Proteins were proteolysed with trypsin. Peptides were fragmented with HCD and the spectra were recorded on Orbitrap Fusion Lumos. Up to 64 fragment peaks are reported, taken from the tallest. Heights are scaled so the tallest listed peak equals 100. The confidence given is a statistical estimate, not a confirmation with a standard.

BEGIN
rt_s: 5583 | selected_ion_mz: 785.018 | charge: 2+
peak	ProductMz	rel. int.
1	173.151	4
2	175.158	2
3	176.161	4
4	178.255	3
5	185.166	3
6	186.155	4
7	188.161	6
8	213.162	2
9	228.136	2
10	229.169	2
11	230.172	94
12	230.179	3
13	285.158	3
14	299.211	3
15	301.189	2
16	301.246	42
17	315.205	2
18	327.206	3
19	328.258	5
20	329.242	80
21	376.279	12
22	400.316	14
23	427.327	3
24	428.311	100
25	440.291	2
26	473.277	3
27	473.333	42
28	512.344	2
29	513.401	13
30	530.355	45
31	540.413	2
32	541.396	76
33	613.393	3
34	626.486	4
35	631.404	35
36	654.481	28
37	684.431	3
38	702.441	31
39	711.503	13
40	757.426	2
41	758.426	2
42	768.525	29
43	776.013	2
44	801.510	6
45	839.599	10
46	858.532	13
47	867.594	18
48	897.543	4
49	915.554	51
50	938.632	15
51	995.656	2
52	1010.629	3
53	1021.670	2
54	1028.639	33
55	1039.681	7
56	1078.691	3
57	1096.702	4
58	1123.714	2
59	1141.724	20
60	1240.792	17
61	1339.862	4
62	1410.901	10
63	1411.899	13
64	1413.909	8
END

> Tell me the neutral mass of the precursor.
The value is 1568.021 Da, the product of (m/z − 1.00728) and 2.

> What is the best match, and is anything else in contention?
{"[TMT6plex]-VVIIGGVATGPK[TMT6plex]": 0.99}

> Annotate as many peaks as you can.
185.166 → internal VI-CO
213.162 → internal VI
228.136 → internal IGG
230.172 → tag ion
285.158 → internal GGVA
301.246 → a1
327.206 → internal IGGV
329.242 → b1
376.279 → y1
400.316 → a2
428.311 → b2
473.333 → y2
512.344 → y3-H2O
513.401 → a3
530.355 → y3
541.396 → b3
613.393 → y4-H2O
626.486 → a4
631.404 → y4
654.481 → b4
684.431 → y5-H2O
702.441 → y5
711.503 → b5
768.525 → b6
776.013 → parent-H2O++
801.510 → y6
839.599 → a7
858.532 → y7
867.594 → b7
897.543 → y8-H2O
915.554 → y8
938.632 → b8
1010.629 → y9-H2O
1021.670 → b9-H2O
1028.639 → y9
1039.681 → b9
1078.691 → b10-H2O
1096.702 → b10
1123.714 → y10-H2O
1141.724 → y10
1240.792 → y11

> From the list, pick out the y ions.
y1, y2, y3, y4, y5, y6, y7, y8, y9, y10 and y11.

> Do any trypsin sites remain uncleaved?
No missed sites.

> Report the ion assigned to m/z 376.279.
That's y1 at m/z 376.279, in other words the last residue (K), charge 1+.

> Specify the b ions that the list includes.
b1, b2, b3, b4, b5, b6, b7, b8, b9 and b10.